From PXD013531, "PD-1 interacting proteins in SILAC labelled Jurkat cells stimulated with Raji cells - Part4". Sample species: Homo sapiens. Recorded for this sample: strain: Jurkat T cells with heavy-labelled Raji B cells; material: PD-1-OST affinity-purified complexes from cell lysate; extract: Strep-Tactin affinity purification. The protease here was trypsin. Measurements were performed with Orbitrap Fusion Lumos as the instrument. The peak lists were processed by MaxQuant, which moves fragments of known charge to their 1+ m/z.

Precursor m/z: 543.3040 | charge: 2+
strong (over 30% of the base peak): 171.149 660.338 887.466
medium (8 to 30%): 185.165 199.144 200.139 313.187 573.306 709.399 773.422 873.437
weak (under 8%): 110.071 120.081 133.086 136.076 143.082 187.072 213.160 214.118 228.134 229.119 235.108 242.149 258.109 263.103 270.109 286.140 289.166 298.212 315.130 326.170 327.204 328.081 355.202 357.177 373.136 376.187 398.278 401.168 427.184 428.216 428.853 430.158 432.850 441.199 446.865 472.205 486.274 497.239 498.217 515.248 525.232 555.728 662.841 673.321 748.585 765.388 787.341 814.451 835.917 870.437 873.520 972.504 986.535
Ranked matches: {"VVNISSMLGR[Label:13C(6)15N(4)]": "confident, 99%"}
Modifications: a heavy SILAC label on R10 | Theoretical neutral mass: 1084.5938 Da | Precursor mass error: -0.4 ppm | Explained intensity: 57% | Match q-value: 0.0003 | Residues whose order the peaks leave open: M7-L8, G9-R10
Fragment assignments:
171.149 a(2)
199.144 b(2)
200.139 int. NI-28
214.118 int. VN
228.134 int. NI
242.149 y(2)
313.187 b(3)
327.204 int. VNI
486.274 y(4)
573.306 y(5)
660.338 y(6)
773.422 y(7)
870.437 y(8)-17
887.466 y(8)
986.535 y(9)